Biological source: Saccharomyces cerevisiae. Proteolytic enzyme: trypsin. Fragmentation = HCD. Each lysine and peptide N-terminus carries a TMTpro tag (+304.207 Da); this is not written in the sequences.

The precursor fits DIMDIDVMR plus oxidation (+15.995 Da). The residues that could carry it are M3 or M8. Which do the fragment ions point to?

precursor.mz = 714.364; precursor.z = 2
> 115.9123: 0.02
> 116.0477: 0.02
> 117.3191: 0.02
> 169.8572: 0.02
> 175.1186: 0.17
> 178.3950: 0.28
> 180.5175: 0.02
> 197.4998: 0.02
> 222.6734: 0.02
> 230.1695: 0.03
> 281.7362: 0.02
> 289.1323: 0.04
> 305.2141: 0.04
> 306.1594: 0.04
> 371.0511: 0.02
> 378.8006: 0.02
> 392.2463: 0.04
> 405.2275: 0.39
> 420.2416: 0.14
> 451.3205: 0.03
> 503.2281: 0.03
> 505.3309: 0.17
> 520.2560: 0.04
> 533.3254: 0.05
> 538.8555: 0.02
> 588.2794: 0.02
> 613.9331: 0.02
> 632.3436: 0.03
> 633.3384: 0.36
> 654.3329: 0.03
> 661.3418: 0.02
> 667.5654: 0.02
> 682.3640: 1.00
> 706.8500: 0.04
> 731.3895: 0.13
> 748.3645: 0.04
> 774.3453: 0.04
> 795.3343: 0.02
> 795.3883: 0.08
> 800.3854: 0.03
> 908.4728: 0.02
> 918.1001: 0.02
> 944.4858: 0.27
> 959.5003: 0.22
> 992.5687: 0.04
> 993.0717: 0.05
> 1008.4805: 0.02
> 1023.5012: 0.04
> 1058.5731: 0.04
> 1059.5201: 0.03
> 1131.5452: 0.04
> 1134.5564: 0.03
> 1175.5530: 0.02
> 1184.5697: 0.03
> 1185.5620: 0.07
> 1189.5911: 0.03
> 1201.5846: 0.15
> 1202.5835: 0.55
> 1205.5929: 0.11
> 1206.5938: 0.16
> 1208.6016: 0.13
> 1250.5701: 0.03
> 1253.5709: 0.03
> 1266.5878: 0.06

So it is M3: DIM[+15.9949]DIDVMR. Ion(s) y3 at 405.2275, y5 at 633.3384 and b4 at 795.3883: match for M3, no match for M8.

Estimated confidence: 0.99
Fragment ions:
* 175.1186 = y1
* 289.1323 = y2-NH3
* 305.2141 = cleaved tag
* 306.1594 = y2
* 392.2463 = a1
* 405.2275 = y3
* 420.2416 = b1
* 503.2281 = y4-NH3
* 505.3309 = a2
* 520.2560 = y4
* 533.3254 = b2
* 633.3384 = y5
* 682.3640 = p-CH4SO^2+
* 731.3895 = b4-CH4SO
* 748.3645 = y6
* 795.3883 = b4
* 908.4728 = b5
* 944.4858 = y8-CH4SO
* 959.5003 = b6-CH4SO
* 1008.4805 = y8
* 1023.5012 = b6
* 1058.5731 = b7-CH4SO